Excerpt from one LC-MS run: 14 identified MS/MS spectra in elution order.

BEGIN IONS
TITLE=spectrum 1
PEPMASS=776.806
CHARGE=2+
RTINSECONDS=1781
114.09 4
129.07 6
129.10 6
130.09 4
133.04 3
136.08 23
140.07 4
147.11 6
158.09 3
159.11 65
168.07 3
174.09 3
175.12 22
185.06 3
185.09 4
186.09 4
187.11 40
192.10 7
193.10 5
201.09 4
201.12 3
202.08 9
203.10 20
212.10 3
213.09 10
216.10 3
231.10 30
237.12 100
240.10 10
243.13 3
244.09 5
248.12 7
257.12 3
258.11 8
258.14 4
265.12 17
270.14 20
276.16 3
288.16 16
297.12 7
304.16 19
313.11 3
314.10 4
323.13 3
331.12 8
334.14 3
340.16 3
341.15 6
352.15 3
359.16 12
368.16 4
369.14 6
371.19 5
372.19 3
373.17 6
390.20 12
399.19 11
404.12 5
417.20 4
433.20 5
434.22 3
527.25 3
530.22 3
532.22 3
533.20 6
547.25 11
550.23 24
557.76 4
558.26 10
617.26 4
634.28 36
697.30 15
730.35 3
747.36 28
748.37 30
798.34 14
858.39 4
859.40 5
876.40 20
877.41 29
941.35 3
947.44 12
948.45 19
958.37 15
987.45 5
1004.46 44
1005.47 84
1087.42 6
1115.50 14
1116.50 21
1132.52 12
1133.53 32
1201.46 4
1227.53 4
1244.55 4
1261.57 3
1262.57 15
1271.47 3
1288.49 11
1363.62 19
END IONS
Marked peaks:
237.12 a2
550.23 y4
136.08 Y immonium
265.12 b2
697.30 y5
958.37 y7
798.34 y6
390.20 y3
1288.49 y10
331.12 int(SNE)
533.20 y4-NH3
1087.42 y8
129.10 y1-H2O
373.17 y3-NH3
147.11 y1
404.12 int(NEC[Carbamidomethyl])
258.14 y2-H2O
1201.46 y9
130.09 y1-NH3
133.04 C(cam) immonium
334.14 b3-H2O
1271.47 y10-NH3
352.15 b3
313.11 int(SNE-H2O)
276.16 y2
532.22 y4-H2O
941.35 y7-NH3
372.19 y3-H2O
Best match: TYSNEC[Carbamidomethyl]TFC[Carbamidomethyl]NEK
How sure: 99%
Backbone bonds with an ion: 10 of 11

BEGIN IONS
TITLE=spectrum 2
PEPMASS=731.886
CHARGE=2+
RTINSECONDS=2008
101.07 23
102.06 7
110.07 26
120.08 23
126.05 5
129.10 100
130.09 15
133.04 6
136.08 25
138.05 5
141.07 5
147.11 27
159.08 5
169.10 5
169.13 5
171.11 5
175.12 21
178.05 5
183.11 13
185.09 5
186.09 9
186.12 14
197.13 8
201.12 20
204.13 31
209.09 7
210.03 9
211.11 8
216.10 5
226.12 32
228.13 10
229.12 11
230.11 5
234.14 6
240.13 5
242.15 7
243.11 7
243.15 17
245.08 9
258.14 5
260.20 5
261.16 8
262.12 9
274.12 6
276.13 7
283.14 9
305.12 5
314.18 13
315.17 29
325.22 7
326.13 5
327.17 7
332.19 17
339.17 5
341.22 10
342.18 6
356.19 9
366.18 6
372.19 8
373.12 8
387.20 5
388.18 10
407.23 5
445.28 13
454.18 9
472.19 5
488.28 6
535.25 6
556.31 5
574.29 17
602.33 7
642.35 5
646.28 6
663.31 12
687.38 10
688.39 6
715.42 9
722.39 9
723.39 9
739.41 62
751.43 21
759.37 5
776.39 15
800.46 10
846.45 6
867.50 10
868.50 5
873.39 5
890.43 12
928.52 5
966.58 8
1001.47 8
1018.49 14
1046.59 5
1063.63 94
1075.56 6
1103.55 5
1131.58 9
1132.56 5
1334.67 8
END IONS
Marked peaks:
129.10 y1-H2O
204.13 y2
315.17 y3-NH3
147.11 y1
101.07 Q immonium
120.08 F immonium
332.19 y3
776.39 b7
130.09 y1-NH3
1018.49 b9
186.12 b2
314.18 y3-H2O
445.28 y4
890.43 b8
663.31 b6
687.38 y6
388.18 b4
800.46 y7
356.19 int(QLN)
1131.58 b10
1334.67 y12
1001.47 b9-NH3
535.25 b5
646.28 b6-NH3
556.31 y5-NH3
759.37 b7-NH3
928.52 y8
169.10 b2-NH3
Best match: KGSDFQLNQLQGK
How sure: 99%
Backbone bonds with an ion: 11 of 12
From protein: Signal recognition particle receptor subunit beta (JEQ12_001804, A0A836AQP3)

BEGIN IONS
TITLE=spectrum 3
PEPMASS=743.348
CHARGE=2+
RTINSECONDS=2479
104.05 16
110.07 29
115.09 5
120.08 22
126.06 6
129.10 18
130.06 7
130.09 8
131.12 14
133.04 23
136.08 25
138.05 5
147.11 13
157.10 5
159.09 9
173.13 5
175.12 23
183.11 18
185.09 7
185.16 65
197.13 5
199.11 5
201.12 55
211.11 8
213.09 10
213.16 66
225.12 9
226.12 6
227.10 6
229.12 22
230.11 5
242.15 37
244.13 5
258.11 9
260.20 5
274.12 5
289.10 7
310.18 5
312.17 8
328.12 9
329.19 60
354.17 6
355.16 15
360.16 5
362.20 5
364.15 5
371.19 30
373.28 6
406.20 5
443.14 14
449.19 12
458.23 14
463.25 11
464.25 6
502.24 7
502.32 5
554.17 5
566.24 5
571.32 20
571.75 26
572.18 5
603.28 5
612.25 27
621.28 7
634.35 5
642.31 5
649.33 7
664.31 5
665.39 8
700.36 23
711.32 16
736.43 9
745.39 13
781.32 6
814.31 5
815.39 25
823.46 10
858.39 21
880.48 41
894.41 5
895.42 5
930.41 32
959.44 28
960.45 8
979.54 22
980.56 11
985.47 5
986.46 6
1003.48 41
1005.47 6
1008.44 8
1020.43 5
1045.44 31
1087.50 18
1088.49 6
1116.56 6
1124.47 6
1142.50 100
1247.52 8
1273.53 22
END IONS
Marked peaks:
1142.50 y10
213.16 b2
185.16 a2
329.19 y3
930.41 y8
1045.44 y9
571.75 y10++
815.39 y7
700.36 y6
175.12 y1
1273.53 y11
571.32 y5
104.05 M immonium
458.23 y4
443.14 int(PDDD)
328.12 int(PDD)
312.17 y3-NH3
572.18 int(PDDDE)
Best match: IVMPDDDELEPGR
How sure: 99%
Backbone bonds with an ion: 10 of 12
Likely co-fragmented peptide: LQELPEQWTNTK, 2+, precursor 743.88. Ions: y1 147.11, b2 242.15, y3 362.20, b3 371.19, y4 463.25, y5 649.33, y8 1003.48, y9 1116.56

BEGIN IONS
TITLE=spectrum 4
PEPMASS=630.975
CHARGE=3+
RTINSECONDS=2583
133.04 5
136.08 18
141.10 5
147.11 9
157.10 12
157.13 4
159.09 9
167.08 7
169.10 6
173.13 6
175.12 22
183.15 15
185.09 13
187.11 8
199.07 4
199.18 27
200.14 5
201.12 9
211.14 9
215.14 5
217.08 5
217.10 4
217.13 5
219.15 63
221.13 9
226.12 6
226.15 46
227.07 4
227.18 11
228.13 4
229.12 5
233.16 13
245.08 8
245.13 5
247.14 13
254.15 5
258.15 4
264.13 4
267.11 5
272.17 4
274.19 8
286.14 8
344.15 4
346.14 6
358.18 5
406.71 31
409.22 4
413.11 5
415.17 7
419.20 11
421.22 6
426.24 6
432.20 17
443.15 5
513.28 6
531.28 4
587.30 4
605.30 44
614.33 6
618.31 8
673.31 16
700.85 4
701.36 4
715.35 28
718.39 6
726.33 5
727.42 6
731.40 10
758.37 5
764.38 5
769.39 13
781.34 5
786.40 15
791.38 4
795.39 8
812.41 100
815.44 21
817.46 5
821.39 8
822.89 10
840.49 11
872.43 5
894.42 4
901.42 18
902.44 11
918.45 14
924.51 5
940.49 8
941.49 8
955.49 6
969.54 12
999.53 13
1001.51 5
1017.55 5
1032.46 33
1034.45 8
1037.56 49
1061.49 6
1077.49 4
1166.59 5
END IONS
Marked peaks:
812.41 y7
219.15 a2
1037.56 y9
406.71 y7++
715.35 y6
175.12 y1
432.20 y3
247.14 b2
822.89 y14++
618.31 y5
795.39 y7-NH3
940.49 y8
415.17 y3-NH3
1061.49 b9-H2O
358.18 y6++
133.04 C(cam) immonium
1166.59 y10
758.37 y13++
872.43 y15++
700.85 y12++
344.15 int(VED)
Best match: FVEDFSEPKPPSVPC[Carbamidomethyl]R
How sure: 99%
Backbone bonds with an ion: 12 of 15

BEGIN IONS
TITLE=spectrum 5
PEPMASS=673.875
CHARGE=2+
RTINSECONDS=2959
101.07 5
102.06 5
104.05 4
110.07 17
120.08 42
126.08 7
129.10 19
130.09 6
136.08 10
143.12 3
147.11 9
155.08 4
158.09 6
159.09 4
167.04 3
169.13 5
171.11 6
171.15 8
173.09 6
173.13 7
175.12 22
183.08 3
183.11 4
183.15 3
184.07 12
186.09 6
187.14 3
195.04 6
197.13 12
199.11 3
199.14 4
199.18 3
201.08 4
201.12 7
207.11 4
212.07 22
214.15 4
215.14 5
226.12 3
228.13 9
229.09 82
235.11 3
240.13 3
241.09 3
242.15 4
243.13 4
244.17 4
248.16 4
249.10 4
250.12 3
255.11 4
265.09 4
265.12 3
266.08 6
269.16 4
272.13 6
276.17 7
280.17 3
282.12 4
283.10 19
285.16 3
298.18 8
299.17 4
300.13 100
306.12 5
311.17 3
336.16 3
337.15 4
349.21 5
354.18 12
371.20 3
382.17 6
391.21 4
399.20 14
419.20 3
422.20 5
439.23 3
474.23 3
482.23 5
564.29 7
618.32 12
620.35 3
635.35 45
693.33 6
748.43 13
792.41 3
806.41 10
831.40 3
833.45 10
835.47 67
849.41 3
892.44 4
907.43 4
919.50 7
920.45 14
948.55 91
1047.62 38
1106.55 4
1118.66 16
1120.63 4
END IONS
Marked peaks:
300.13 b3
948.55 y8
229.09 b2
835.47 y7
635.35 y5
1047.62 y9
175.12 y1
212.07 b2-NH3
283.10 b3-NH3
1118.66 y10
399.20 b4
748.43 y6
618.32 y5-NH3
197.13 int(PV)
136.08 Y immonium
298.18 int(SLP)
173.13 int(IS-CO)
201.12 int(IS)
272.13 a3
171.11 int(AV)
382.17 b4-NH3
186.09 int(NA)
158.09 y1-NH3
422.20 y3-NH3
169.13 int(PV-CO)
282.12 b3-H2O
183.11 int(IS-H2O)
265.12 int(TY)
439.23 y3
285.16 int(NAV)
280.17 int(SLP-H2O)
143.12 int(AV-CO)
371.20 a4
Best match: NNAVISLPVTYR
How sure: 99%
Backbone bonds with an ion: 8 of 11

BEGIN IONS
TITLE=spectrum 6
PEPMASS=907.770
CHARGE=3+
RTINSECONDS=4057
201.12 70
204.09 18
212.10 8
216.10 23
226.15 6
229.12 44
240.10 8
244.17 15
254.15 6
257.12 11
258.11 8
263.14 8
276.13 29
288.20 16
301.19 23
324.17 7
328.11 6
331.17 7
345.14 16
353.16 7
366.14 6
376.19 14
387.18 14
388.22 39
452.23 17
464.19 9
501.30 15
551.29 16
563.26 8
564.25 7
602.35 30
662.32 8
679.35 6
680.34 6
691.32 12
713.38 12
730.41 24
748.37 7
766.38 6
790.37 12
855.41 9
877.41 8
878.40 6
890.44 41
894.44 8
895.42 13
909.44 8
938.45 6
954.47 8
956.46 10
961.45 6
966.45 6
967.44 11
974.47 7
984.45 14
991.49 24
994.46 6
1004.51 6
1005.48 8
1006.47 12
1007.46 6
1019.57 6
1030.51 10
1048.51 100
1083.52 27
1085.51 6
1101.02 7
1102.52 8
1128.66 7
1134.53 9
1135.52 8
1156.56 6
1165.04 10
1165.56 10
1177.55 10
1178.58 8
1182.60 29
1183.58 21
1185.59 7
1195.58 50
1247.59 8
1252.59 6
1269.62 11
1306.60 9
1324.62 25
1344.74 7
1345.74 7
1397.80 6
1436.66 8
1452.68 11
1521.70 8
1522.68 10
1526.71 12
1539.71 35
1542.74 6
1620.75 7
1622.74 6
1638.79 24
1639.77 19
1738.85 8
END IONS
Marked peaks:
1048.51 y10
201.12 a2
1195.58 y11
229.12 b2
890.44 y8
388.22 y4
1539.71 y14
602.35 y6
1182.60 b11
276.13 int(FQ)
1083.52 b10
1324.62 y12
991.49 y9
1638.79 y15
730.41 y7
301.19 y3
216.10 int(SQ)
345.14 int(SQE)
244.17 y2
501.30 y5
376.19 b3
984.45 b9
713.38 y7-NH3
1526.71 b14
1452.68 y13
1269.62 b12
257.12 int(QQ)
967.44 b9-NH3
1030.51 y10-H2O
1522.68 y14-NH3
1165.56 b11-NH3
1177.55 y11-H2O
956.46 a9
1165.04 y22-NH3++
1306.60 y12-H2O
240.10 int(QE-H2O)
1521.70 y14-H2O
258.11 int(QE)
353.16 int(GASH)
1101.02 y21-NH3++
974.47 y9-NH3
324.17 int(SHV)
1620.75 y15-H2O
226.15 y2-H2O
1252.59 b12-NH3
966.45 b9-H2O
Best match: DLFQQGASHVVSQEFGTC[Carbamidomethyl]QTLSGPK
How sure: 99%
Backbone bonds with an ion: 17 of 24
From protein: Dipeptidyl peptidase 2 (JEQ12_013353, A0A6P7DT94)

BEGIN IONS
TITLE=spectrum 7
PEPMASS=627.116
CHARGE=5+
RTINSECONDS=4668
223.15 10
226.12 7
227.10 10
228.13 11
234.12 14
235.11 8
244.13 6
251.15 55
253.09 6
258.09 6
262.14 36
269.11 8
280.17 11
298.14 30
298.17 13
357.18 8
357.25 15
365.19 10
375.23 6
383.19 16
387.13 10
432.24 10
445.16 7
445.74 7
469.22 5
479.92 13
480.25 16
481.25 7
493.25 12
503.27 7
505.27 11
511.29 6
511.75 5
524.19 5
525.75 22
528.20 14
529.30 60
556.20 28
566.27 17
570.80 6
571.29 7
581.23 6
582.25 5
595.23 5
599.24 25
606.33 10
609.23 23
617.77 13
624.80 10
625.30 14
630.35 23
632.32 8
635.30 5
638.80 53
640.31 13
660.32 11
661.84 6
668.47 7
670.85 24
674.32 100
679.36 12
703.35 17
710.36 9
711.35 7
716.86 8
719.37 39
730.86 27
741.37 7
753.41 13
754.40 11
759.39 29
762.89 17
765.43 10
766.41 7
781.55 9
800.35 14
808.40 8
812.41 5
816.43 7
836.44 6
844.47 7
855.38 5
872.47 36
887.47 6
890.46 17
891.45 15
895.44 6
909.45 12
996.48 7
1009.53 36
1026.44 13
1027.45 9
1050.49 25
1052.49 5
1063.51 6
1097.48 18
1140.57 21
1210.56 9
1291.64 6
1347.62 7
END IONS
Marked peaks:
674.32 b11++
529.30 y5
251.15 b2
638.80 b10++
719.37 y13++
872.47 y8
262.14 y2
1009.53 y9
298.14 int(PEA)
759.39 y7
730.86 b12++
1050.49 b8
670.85 y12++
630.35 y6
525.75 b8++
1140.57 y10
566.27 int(PSLMH)
890.46 b7
762.89 y14++
480.25 y13+++ isotope
383.19 b9+++
298.17 int(PSL)
753.41 b6
479.92 y13+++
679.36 int(PSLMHL)
493.25 b4
280.17 int(PSL-H2O)
505.27 y9++
387.13 int(C[Carbamidomethyl]PE)
227.10 int(PE)
365.19 b3
606.33 b5
223.15 a2
432.24 y4
269.11 int(MH)
235.11 int(FS)
1347.62 b11
445.16 int(FHC[Carbamidomethyl])
445.74 b7++
741.37 y7-H2O
511.29 y5-H2O
375.23 y3
661.84 y12-H2O++
244.13 y2-H2O
258.09 int(C[Carbamidomethyl]P)
524.19 int(HC[Carbamidomethyl]PE)
469.22 int(SLMH)
Best match: LHNQLFHC[Carbamidomethyl]PEALFSPSLMHLETPGIDK
How sure: 99%
Backbone bonds with an ion: 23 of 26

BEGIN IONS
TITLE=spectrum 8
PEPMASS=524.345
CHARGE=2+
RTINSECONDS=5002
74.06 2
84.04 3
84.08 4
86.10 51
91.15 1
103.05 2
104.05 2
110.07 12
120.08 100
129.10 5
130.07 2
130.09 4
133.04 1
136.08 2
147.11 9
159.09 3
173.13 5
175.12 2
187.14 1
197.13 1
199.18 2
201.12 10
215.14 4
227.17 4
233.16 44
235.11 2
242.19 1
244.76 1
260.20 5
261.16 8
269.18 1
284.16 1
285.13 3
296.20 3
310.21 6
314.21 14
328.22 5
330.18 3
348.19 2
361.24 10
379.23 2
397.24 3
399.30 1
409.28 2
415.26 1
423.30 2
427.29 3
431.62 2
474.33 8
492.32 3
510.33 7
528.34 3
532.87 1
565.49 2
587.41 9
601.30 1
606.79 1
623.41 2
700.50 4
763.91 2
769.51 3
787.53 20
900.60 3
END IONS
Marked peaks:
120.08 F immonium
86.10 L/I immonium
233.16 a2
787.53 y7
314.21 int(LSI)
361.24 y3
201.12 int(LS)
587.41 y5
147.11 y1
474.33 y4
261.16 b2
310.21 int(LLT-H2O)
129.10 y1-H2O
260.20 y2
173.13 int(LS-CO)
328.22 int(LLT)
84.08 K-NH3 immonium
227.17 int(IL)
215.14 int(LT)
130.09 y1-NH3
700.50 y6
296.20 int(LSI-H2O)
427.29 int(LSIL)
330.18 b3-H2O
769.51 y7-H2O
900.60 y8
74.06 T immonium
199.18 int(IL-CO)
348.19 b3
197.13 int(LT-H2O)
242.19 y2-H2O
187.14 int(LT-CO)
Best match: FLSILLTLK
How sure: 99%
Backbone bonds with an ion: 8 of 8

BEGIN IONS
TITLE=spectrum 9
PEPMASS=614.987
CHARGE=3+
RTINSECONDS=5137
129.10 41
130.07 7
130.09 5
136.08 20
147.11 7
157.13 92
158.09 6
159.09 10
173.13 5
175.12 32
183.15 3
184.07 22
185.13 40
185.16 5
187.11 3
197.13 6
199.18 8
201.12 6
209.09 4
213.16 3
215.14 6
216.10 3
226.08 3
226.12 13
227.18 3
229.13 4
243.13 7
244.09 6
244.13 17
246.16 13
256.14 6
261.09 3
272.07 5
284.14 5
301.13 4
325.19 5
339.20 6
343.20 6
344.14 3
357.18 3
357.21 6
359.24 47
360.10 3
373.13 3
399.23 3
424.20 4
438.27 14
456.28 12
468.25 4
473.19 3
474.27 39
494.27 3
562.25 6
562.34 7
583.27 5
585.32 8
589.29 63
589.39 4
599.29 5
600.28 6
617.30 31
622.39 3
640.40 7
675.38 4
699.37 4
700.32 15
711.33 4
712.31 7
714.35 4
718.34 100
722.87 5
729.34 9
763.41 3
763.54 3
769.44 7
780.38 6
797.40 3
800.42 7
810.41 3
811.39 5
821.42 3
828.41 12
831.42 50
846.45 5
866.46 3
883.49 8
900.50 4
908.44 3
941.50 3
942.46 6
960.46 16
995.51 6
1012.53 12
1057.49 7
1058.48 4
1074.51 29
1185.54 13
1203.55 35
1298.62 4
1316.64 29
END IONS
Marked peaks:
718.34 y6
157.13 a2
589.29 y5
831.42 y7
359.24 y3
185.13 b2
474.27 y4
1203.55 y10
175.12 y1
1316.64 y11
1074.51 y9
244.13 int(DK)
960.46 y8
700.32 y6-H2O
246.16 y2
1185.54 y10-H2O
456.28 int(LVDK)
1012.53 b9
883.49 b8
769.44 b7
243.13 int(LE)
640.40 b6
942.46 y8-H2O
995.51 b9-NH3
780.38 y13++
343.20 int(VDK)
215.14 int(LE-CO)
357.21 int(DKL)
158.09 y1-NH3
244.09 int(EN)
185.16 int(LV-CO)
722.87 y12++
714.35 y12-NH3++
229.13 y2-NH3
1298.62 y11-H2O
226.08 int(EN-H2O)
216.10 int(EN-CO)
213.16 int(LV)
622.39 b6-H2O
357.18 int(LEN)
360.10 int(EDD)
866.46 b8-NH3
373.13 int(ENE)
399.23 b4
344.14 int(DDL)
473.19 int(LEDD)
Best match: ALVDKLENELEDDLAR
How sure: 99%
Backbone bonds with an ion: 14 of 15

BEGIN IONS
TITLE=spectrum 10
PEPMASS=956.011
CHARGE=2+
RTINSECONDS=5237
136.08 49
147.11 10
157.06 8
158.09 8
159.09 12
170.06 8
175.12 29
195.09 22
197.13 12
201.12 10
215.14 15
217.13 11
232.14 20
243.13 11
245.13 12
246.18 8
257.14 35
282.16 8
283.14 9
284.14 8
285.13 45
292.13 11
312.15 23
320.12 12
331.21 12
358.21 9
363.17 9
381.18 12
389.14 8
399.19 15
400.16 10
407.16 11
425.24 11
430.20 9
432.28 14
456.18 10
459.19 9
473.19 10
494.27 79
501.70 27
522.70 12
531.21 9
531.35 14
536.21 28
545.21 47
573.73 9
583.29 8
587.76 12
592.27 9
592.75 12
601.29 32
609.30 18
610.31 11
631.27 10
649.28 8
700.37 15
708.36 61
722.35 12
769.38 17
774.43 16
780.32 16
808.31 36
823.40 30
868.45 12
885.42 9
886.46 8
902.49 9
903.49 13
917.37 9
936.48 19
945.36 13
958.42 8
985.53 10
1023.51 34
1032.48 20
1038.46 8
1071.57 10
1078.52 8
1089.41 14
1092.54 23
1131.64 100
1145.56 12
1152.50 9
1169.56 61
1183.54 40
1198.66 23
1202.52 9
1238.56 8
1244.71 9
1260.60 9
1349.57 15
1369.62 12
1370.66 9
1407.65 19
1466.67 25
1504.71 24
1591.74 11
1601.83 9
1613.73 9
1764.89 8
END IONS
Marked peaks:
1131.64 y11
136.08 Y immonium
312.15 b3-H2O
774.43 y8
215.14 a2
399.19 b4-H2O
531.35 y5
432.28 y4
243.13 b2
147.11 y1
1244.71 y12
649.28 b6-H2O
1764.89 b17
246.18 y2
Best match: ELSSYSIPFLGADVSVVK
How sure: 90%
Backbone bonds with an ion: 8 of 17

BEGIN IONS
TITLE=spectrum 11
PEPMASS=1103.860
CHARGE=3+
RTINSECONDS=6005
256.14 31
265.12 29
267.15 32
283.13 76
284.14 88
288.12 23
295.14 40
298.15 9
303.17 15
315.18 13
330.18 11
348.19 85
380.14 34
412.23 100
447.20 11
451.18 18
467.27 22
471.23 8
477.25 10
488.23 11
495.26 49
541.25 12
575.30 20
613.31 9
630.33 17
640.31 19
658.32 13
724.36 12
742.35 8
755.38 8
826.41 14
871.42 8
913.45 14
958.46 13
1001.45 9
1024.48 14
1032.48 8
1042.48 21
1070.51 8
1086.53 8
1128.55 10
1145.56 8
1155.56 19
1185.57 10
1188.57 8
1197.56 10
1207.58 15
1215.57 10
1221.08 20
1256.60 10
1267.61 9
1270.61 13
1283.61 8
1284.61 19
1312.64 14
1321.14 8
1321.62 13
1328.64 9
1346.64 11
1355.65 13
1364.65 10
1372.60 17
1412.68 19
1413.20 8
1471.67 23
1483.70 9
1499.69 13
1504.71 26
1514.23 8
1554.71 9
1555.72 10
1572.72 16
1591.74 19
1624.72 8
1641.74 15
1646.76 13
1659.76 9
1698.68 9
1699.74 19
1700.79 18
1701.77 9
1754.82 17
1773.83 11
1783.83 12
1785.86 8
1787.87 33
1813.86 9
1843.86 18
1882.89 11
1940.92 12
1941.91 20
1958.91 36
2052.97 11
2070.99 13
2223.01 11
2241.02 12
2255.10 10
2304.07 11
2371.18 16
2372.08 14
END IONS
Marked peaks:
412.23 int(PWK)
348.19 b3
283.13 y2
495.26 b4
380.14 y3-H2O
265.12 y2-H2O
288.12 int(ADT)
467.27 a4
1941.91 b16
1221.08 b20++
575.30 b9-NH3++
640.31 b5-H2O
1412.68 b24-NH3++
451.18 y4-H2O
630.33 a5
1312.64 b22-NH3++
1270.61 b21++
658.32 b5
1355.65 b23-H2O++
2241.02 y20
2052.97 b17-NH3
330.18 b3-H2O
447.20 int(YPW)
2223.01 y20-H2O
2304.07 b19
477.25 b4-H2O
1364.65 b23++
1555.72 b27-H2O++
1483.70 b12
1514.23 b26++
1070.51 b18-NH3++
1321.14 b22++
471.23 int(SFHV)
755.38 b6
Best match: TVFFYPWKPTSESELEQSFHVTSLADTY
How sure: 90%
Backbone bonds with an ion: 13 of 27

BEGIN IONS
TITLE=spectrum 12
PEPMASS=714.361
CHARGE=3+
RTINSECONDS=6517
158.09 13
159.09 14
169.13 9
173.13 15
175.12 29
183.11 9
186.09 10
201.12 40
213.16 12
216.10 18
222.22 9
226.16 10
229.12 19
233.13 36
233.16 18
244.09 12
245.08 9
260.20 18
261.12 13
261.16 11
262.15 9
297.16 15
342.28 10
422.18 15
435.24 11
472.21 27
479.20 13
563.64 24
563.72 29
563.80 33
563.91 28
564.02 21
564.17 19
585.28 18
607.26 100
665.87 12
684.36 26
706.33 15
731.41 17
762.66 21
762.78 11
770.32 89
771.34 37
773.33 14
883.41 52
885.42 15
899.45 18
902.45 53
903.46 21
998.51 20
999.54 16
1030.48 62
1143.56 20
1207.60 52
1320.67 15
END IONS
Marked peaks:
607.26 y5
770.32 y6
1030.48 y8
883.41 y7
201.12 a2
175.12 y1
472.21 b4
684.36 b6
998.51 b9
1143.56 y9
229.12 b2
585.28 b5
899.45 b8
216.10 int(SQ)
233.16 int(LF-CO)
422.18 y3
158.09 y1-NH3
244.09 int(DQ)
213.16 int(IV)
261.16 int(LF)
186.09 int(GQ)
262.15 y2
Best match: LDQDIVSQVLFLYGQC[Carbamidomethyl]SR
How sure: 99%
Backbone bonds with an ion: 13 of 17

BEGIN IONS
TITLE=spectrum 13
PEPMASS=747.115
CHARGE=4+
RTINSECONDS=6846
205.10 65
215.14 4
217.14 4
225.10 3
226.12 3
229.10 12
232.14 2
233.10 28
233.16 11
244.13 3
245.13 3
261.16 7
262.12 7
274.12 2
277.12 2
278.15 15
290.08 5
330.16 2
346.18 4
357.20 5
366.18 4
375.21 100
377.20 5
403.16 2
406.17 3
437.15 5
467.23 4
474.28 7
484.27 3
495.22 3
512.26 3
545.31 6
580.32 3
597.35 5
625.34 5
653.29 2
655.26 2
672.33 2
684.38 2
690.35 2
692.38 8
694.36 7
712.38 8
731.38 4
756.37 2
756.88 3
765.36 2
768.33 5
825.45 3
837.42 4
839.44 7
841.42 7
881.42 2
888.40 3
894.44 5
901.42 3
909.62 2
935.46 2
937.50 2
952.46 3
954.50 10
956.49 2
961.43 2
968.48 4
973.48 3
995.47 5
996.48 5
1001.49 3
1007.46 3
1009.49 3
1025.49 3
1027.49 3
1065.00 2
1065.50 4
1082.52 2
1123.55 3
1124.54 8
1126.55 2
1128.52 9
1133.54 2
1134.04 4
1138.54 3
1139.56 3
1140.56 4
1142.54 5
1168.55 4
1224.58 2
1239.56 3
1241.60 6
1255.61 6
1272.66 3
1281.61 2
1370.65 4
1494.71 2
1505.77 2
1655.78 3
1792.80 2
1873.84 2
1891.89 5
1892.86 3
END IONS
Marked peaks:
375.21 y3
205.10 a2
233.10 b2
278.15 y2
229.10 int(PM)
233.16 int(LF-CO)
1128.52 y9
692.38 y6
1124.54 y18-H2O++
839.44 y7
474.28 y4
261.16 int(LF)
262.12 int(FN)
1241.60 y10
545.31 y5
357.20 y3-H2O
437.15 int(C[Carbamidomethyl]EF)
290.08 int(C[Carbamidomethyl]E)
346.18 b3
1370.65 y11
968.48 y8
1134.04 y18++ isotope
1065.50 y17++ isotope
366.18 int(FFA)
512.26 int(FNIH)
1138.54 b18-H2O++
495.22 int(EFFA)
1009.49 b16++
225.10 int(HS)
244.13 int(DK)
274.12 int(LC[Carbamidomethyl])
1065.00 y17++
1224.58 y10-NH3
765.36 b18+++
277.12 int(EF)
330.16 int(SLE)
403.16 int(ELC[Carbamidomethyl])
1133.54 y18++
Best match: TMLFNIHSLEWDKELC[Carbamidomethyl]EFFAVPMK
How sure: 99%
Backbone bonds with an ion: 14 of 23

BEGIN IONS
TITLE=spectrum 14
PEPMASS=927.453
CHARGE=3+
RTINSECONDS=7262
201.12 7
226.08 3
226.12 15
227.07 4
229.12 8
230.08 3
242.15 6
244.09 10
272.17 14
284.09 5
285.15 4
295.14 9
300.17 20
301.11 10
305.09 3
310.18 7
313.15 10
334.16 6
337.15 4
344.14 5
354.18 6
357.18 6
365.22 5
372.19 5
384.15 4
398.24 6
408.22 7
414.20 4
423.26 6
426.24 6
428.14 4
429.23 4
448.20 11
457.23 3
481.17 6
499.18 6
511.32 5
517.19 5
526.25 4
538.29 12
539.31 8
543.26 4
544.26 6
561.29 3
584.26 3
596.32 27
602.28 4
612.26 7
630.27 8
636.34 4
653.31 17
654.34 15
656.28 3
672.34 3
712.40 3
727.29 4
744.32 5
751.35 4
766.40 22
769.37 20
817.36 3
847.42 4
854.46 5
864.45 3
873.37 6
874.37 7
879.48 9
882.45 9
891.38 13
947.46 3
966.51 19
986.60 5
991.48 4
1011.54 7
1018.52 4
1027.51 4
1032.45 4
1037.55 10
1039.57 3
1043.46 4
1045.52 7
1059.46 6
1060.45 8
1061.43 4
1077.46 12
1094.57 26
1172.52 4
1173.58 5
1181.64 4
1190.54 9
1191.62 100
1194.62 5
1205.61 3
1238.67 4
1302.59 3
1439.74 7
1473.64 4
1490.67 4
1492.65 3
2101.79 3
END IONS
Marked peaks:
1191.62 y11
596.32 y11++
1094.57 y10
766.40 y6
300.17 int(WI)
966.51 y8
653.31 y5
226.12 int(PGA)
272.17 int(WI-CO)
891.38 b9
1077.46 b10
538.29 y4
448.20 int(NFW)
313.15 int(PGAS)
1037.55 y9
244.09 b3
301.11 b4
1190.54 b11
879.48 y7
539.31 int(PGASLL)
630.27 b7
1060.45 b10-NH3
229.12 int(DI)
310.18 y2
201.12 int(SL)
874.37 b9-NH3
612.26 b7-H2O
357.18 int(IQD)
873.37 b9-H2O
1059.46 b10-H2O
423.26 y3
426.24 int(PGASL)
242.15 int(IQ)
499.18 b6-H2O
334.16 int(FW)
344.14 int(LDD)
517.19 b6
744.32 b8
1490.67 b14
1473.64 b14-NH3
414.20 int(IQDG)
727.29 b8-NH3
543.26 int(WIQD)
429.23 int(SLLD)
384.15 b5-H2O
457.23 int(LLDD)
230.08 int(GDG)
226.08 b3-H2O
Best match: AGDGTDINFWIQDGVPGASLLDDLYK
How sure: 99%
Backbone bonds with an ion: 19 of 25

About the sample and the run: The specimen is from Ovis aries. Label-free shotgun proteomics of sperm from tropically adapted hair rams classified as high or low semen freezability based on the loss of post-thaw motility. Each ram contributed two pooled sperm samples, from odd- and even-numbered collection days, each run in technical duplicate. The aim was to find proteins linked to sperm cryotolerance. Washed sperm lysed in urea buffer, acetone-precipitated, reduced with DTT, alkylated with iodoacetamide, trypsin digested, C18 desalted; nano-UHPLC C18 with 170 min gradient, Q Exactive Plus, positive-mode DDA top-20 HCD, technical duplicates. Sample details: strain: hair sheep. The sample was digested using trypsin. What were the spectra measured on? Q Exactive Plus.